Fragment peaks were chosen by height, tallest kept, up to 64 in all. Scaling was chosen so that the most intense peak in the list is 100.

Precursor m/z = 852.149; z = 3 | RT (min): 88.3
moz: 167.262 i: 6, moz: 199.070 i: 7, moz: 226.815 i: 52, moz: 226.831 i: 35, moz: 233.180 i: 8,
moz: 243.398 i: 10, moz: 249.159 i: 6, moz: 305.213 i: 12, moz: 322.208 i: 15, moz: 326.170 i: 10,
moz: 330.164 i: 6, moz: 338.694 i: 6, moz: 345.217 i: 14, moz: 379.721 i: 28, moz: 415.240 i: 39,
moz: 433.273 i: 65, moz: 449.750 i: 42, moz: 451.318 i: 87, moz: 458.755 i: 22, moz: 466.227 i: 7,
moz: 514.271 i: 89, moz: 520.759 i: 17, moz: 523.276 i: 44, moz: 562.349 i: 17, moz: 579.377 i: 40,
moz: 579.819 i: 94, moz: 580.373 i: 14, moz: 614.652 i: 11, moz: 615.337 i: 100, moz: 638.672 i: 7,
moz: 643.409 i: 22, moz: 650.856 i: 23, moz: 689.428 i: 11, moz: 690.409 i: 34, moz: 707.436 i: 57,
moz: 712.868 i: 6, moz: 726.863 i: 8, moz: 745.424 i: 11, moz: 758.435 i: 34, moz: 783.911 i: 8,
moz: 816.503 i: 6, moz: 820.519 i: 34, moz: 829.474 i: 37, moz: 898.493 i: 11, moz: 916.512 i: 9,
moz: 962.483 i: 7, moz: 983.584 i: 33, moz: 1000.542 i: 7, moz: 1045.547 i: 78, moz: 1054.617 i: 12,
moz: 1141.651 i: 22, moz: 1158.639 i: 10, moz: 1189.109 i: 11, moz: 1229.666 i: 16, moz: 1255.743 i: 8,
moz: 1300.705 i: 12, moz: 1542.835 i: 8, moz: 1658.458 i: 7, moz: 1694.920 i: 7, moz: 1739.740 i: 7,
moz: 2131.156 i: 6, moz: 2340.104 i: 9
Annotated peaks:
451.318  y1 +K(+304.21)
579.377  y2 +Q
707.436  y3 +Q
820.519  y4 +I
983.584  y5 +Y
1054.617  y6 +A
1141.651  y7 +S
433.273  b1 +(+304.21)-Q
643.409  b3 +PL
758.435  b4 +D
829.474  b5 +A
916.512  b6 +S
1045.547  b7 +E
1158.639  b8 +L
1229.666  b9 +A
1300.705  b10 +A
562.349  y2-NH3
689.428  y3-H2O
690.409  y3-NH3
898.493  b6-H2O
326.170  internal PLD
330.164  internal SEL
305.213  tag ion
Leading candidate: (+304.21)-QPLDASELAALSAYIQQK(+304.21)
Estimated confidence: firm, 99%
Calculated monoisotopic mass: 2553.4299 Da | Share of listed intensity explained: 45% | Backbone bonds with an ion: 16 of 17 | Residues the ladder does not order: P2-L3

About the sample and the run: Proteins were digested with trypsin. Instrument of acquisition: Orbitrap Fusion Lumos.